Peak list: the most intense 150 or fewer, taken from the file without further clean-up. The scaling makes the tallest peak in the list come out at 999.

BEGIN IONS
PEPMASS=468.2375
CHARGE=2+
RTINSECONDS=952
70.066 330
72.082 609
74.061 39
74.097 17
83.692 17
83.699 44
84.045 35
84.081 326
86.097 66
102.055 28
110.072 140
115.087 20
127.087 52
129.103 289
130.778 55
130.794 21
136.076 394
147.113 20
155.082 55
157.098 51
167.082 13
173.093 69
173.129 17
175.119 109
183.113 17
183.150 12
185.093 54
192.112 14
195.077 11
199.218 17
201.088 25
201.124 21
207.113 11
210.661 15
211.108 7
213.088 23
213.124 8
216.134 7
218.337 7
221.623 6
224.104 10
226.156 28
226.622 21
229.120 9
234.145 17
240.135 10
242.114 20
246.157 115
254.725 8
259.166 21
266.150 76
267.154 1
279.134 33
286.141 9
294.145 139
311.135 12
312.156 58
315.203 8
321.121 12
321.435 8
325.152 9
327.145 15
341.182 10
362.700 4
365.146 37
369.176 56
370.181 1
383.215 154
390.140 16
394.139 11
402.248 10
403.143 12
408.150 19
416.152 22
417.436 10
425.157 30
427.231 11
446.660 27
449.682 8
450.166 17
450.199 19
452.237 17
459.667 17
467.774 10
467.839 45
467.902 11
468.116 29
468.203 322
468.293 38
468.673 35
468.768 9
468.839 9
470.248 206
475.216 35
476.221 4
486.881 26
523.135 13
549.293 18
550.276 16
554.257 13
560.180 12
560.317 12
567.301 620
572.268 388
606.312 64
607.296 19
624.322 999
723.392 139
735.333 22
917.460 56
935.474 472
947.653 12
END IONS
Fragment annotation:
- Imm-P, 70.07
- Imm-V, 72.08
- Imm-T, 74.06
- a1, 84.05
- Imm-H, 110.07
- GP-28 internal, 127.09
- VG-28 internal, 129.10
- GP internal, 155.08
- VG internal, 157.10
- TV-28 internal, 173.13
- y1, 175.12
- TV-18 internal, 183.11
- a2, 185.09
- b2-18, 195.08
- TV internal, 201.12
- b2, 213.09
- GPS-18 internal, 224.10
- y4-18^2, 226.62
- GPS internal, 242.11
- y2, 246.16
- b3-18, 294.15
- b3, 312.16
- a4, 341.18
- b4, 369.18
- b4 isotope, 370.18
- y3, 383.22
- y4-18, 452.24
- y4, 470.25
- y5-18, 549.29
- y5-17, 550.28
- y5, 567.30
- y6-18, 606.31
- y6-17, 607.30
- y6, 624.32
- y7, 723.39
- precursor, 935.47
Peptide candidates: {"[Gln->pyro-Glu]-QTVGPSHAR": 0.99}
Calculated monoisotopic mass: 934.4621 Da | Intensity explained: 64% | Measured neutral mass: 934.460 Da

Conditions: Species: Homo sapiens. The sample: material: leukemic blasts; clinical group: acute myeloid leukemia; extract: MHC class I peptides. The experiment did not involve protease digestion of the sample. The mass spectrometer was Q Exactive HF.